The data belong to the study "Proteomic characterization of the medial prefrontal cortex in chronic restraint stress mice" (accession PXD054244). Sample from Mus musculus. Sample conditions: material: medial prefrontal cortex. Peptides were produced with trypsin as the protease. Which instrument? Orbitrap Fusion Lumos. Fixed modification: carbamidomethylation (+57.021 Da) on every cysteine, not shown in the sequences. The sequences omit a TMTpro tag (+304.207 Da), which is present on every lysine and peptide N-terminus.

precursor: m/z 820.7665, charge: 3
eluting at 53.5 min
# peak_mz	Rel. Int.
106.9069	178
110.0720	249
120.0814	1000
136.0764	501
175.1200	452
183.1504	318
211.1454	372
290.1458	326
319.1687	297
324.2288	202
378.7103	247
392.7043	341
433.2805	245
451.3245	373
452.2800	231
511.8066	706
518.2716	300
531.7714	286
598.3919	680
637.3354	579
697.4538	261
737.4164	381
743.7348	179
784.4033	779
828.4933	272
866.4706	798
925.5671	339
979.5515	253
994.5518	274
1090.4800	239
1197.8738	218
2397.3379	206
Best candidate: FEGVELNTDEPPMVFK, 0.90
Molecular formula: C100[13C]14H176N20[15N]4O33S | Error: -5.1 ppm | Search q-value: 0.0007 | Protein's organism: Mus musculus | Stretches of unproven order: E2-V4, N7-E10
Fragment assignments:
451.3245: y(1)
598.3919: y(2)
697.4538: y(3)
828.4933: y(4)
925.5671: y(5)
511.8066: y(6)^2
452.2800: b(1)
737.4164: b(4)
866.4706: b(5)
979.5515: b(6)
120.0814: imm. F